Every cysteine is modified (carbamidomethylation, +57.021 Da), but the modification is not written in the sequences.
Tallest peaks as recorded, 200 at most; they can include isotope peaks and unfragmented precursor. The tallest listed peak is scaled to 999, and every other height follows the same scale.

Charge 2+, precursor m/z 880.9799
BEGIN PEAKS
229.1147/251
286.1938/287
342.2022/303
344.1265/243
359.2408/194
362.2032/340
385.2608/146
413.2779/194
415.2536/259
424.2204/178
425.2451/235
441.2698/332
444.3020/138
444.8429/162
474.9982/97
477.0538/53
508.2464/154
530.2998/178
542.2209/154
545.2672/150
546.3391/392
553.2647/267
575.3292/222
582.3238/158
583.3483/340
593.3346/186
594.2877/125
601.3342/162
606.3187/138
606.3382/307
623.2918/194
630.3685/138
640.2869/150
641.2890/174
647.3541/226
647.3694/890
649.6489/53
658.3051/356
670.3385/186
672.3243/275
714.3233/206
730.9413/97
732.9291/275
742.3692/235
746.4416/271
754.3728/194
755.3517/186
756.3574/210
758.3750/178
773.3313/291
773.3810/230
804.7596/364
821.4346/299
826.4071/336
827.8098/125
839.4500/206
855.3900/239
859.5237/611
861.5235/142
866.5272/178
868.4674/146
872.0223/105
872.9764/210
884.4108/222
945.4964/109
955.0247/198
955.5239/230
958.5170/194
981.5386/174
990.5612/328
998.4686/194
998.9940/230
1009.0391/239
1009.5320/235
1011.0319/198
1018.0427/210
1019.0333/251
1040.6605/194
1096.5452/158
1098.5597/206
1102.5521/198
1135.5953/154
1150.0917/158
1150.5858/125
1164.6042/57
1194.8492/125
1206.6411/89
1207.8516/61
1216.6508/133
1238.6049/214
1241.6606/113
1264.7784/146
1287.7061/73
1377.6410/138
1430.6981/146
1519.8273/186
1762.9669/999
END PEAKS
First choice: ELVDNSLMLVTALNTK
Estimated probability: 90%
Modifications: none
Calculated monoisotopic mass: 1759.9390 Da
Intensity explained: 18%
Bond coverage: 7 of 15
Protein match: Fumarate hydratase class II (fumC, A0A1J7CDX7)
Residues: 401-416
Stretches of unproven order: E1-V3, D4-S6, T11-L13, N14-K16
Marked peaks: 362.2032 y3, 647.3694 y6, 746.4416 y7, 859.5237 y8, 990.5612 y9, 342.2022 b3, 658.3051 b6, 1287.7061 y12-NH3, 553.2647 b5-H2O, 640.2869 b6-H2O, 884.4108 b8-H2O

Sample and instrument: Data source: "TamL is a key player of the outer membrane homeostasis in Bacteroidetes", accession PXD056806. The material is from Flavobacterium johnsoniae. Sample details: medium: CYE medium. The enzyme used for digestion was trypsin. Spectra were acquired on timsTOF Pro.